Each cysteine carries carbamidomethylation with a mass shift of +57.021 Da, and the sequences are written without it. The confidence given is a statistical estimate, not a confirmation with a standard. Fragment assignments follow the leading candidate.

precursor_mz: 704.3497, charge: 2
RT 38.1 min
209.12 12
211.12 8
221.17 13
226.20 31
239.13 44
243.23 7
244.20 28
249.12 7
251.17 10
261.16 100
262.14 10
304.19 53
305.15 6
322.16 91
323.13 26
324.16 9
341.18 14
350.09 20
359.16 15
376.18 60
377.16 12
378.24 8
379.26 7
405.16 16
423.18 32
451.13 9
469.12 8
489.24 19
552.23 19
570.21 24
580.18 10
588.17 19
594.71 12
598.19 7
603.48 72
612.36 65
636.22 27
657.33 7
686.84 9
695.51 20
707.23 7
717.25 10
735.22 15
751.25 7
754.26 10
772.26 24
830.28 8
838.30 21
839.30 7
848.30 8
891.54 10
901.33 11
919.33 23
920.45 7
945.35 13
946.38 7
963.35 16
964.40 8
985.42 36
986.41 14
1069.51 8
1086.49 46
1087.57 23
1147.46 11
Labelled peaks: 243.23 -> y(2)-H2O; 261.16 -> y(2); 304.19 -> b(3)-H2O; 322.16 -> b(3); 359.16 -> y(3)-NH3; 376.18 -> y(3); 377.16 -> y(3) M+1; 405.16 -> b(4)-H2O; 423.18 -> b(4); 489.24 -> y(4); 552.23 -> b(5)-H2O; 570.21 -> b(5); 612.36 -> y(10)^2; 636.22 -> y(5); 657.33 -> b(6); 695.51 -> parent-H2O^2; 751.25 -> y(6); 754.26 -> b(7)-H2O; 772.26 -> b(7); 838.30 -> y(7); 839.30 -> y(7) M+1; 901.33 -> b(8)-H2O; 919.33 -> b(8); 920.45 -> b(8) M+1; 985.42 -> y(8); 986.41 -> y(8) M+1; 1069.51 -> y(9)-NH3; 1086.49 -> y(9); 1087.57 -> y(9) M+1; 1147.46 -> b(10)
Proposed peptide: AIHTFSDFIDNK (prob. 99%)
Molecular formula: C64H94N16O20
Theoretical neutral mass: 1406.6830 Da
Precursor mass error: +1.3 ppm
Intensity explained: 62%
Bonds covered: 9 of 11
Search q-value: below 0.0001
Source protein: Cyclo(L-leucyl-L-leucyl) synthase (yvmC, O34351)
Location: 113-124
Species: Bacillus subtilis
Residues whose order the peaks leave open: A1-I2, N11-K12

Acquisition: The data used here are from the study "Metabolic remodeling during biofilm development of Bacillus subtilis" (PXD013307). The material is from Bacillus subtilis subsp. subtilis NCIB 3610 = ATCC 6051 = DSM 10. Cleaved with trypsin. Fragmented by HCD. Fragment tolerance: 0.5 m/z.